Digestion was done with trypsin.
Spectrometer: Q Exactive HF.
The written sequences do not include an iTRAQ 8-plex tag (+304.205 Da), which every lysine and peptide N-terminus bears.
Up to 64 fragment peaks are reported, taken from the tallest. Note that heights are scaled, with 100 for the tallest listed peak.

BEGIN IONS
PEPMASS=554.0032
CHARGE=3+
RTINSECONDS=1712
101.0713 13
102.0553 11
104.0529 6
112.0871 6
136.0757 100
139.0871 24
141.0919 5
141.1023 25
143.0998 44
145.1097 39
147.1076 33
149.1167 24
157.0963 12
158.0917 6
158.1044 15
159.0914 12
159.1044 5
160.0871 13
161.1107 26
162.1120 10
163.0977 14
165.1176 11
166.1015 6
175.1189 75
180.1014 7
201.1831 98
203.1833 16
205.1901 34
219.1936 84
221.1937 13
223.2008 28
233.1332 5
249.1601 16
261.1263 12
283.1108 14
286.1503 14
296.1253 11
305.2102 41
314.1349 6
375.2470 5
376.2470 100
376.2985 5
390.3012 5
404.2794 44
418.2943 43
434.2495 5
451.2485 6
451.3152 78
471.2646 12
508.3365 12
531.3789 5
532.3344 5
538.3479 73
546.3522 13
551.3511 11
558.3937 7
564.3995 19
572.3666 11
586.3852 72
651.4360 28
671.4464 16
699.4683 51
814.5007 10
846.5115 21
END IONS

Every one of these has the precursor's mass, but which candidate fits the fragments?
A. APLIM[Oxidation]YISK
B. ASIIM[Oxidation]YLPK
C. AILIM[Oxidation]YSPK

Answer: A, APLIM[Oxidation]YISK. Count of matched b and y ions: 8 for A, 2 for B and 2 for C.

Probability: 0.99
Interpreted peaks:
imm. Y: 136.08
b1: 376.25
y1: 451.32
y2: 538.35
b3: 586.39
b4: 699.47
whole tag: 305.21
y3: 651.44
b5: 846.51
int(PLIM[Oxidation]): 471.26
y4: 814.50
a3: 558.39
imm. M: 104.05